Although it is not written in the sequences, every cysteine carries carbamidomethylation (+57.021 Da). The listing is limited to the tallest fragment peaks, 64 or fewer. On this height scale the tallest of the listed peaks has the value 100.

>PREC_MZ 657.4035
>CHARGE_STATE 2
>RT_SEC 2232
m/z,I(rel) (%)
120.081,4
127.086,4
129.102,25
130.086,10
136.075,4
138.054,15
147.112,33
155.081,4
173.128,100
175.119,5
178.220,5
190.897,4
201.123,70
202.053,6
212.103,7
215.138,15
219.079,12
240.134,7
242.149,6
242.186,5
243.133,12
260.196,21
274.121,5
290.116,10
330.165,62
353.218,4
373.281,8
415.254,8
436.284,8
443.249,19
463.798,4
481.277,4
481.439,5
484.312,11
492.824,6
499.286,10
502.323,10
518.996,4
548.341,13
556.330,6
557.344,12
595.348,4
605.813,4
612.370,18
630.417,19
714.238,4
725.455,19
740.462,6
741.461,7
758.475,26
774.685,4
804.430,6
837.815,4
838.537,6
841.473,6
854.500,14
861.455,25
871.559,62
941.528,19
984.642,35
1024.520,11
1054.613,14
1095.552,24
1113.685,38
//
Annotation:
m/z 147.112: y1+ +K
m/z 260.196: y2+ +L
m/z 373.281: y3+ +I
m/z 502.323: y4+ +E
m/z 630.417: y5+ +K
m/z 758.475: y6+ +Q
m/z 871.559: y7+ +L
m/z 436.284: y7++
m/z 984.642: y8+ +I
m/z 492.824: y8++
m/z 1113.685: y9+ +E
m/z 557.344: y9++
m/z 201.123: b2+ +SL
m/z 330.165: b3+ +E
m/z 443.249: b4+ +I
m/z 556.330: b5+ +L
m/z 941.528: b8+ +QKE
m/z 1054.613: b9+ +I
m/z 129.102: y1-H2O+
m/z 130.086: y1-NH3+
m/z 242.186: y2-H2O+
m/z 484.312: y4-H2O+
m/z 740.462: y6-H2O+
m/z 548.341: y9-H2O++
m/z 173.128: a2+
m/z 415.254: a4+
m/z 215.138: LE-CO internal
m/z 242.149: LQ internal
m/z 243.133: LE internal
m/z 499.286: LQKE internal
Match: SLEILQKEILK [very high, 99%]
Molecular formula: C60H108N14O18; Mass error: -3.2 ppm; Intensity explained: 72%; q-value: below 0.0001; Protein match: CinA-like protein (Fjoh_4984, A5F9Y3); Position in protein: 404-414; Neutral mass: 1312.792 Da; Order not fixed by the main ion series: S1-L2
Probable second peptide in the scan: AM[Oxidation]AYGFTGPNLR (2+, m/z 657.32): y1+ 175.119, b2+ 219.079, b3+ 290.116, y7+ 804.430, y8+ 861.455, y9+ 1024.520, y10+ 1095.552

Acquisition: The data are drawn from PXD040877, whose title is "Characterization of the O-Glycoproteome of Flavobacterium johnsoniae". Sample origin: Flavobacterium johnsoniae UW101. Digestion enzyme: trypsin. The instrument was Orbitrap Fusion Lumos.